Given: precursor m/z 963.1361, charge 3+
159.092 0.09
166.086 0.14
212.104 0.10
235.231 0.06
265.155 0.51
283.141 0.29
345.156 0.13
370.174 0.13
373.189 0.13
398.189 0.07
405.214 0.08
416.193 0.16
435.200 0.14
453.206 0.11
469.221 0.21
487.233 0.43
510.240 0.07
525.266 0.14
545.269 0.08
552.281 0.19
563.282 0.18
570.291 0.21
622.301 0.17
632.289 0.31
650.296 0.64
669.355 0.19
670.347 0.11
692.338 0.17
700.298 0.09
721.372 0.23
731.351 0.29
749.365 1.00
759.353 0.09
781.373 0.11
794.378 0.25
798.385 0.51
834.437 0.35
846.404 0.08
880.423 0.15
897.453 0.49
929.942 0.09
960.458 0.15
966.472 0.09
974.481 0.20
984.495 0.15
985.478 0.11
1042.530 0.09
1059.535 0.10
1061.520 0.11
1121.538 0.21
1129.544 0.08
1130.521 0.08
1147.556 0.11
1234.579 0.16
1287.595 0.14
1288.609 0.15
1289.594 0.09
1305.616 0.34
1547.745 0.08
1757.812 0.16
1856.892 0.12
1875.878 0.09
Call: SAWAAYVPGAFPDNVVSYSAPNASTVVF (90%)
Mods: none | Formula: C135H191N31O40 | Calculated mass: 2886.3865 Da | Error: +0.0 ppm | Bond coverage: 11 of 27 | Protein match: Periplasmic oligopeptide-binding protein (oppA, A0A0D8FXN5) | Protein positions: 159-186 | Measured neutral mass: 2886.386 Da
Peak assignments:
mz,ion
166.086,y1
265.155,y2
834.437,y8
345.156,b3
416.193,b4
487.233,b5
650.296,b6
749.365,b7
846.404,b8
974.481,b10
1121.538,b11
398.189,b4-H2O
469.221,b5-H2O
632.289,b6-H2O
731.351,b7-H2O
622.301,a6
721.372,a7
212.104,int. PN
283.141,int. APN
370.174,int. SAPN
373.189,int. PGAF
405.214,int. AAYV
525.266,int. PDNVV
570.291,int. PNASTV
159.092,W immonium

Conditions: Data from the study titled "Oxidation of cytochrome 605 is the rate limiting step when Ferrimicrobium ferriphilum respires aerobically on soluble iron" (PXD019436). The sample is from Ferrimicrobium acidiphilum DSM 19497. Sample conditions: strain: DSM 19497; material: cells. The enzyme used for digestion was trypsin. The instrument in this experiment was Orbitrap Fusion; ions were fragmented by HCD.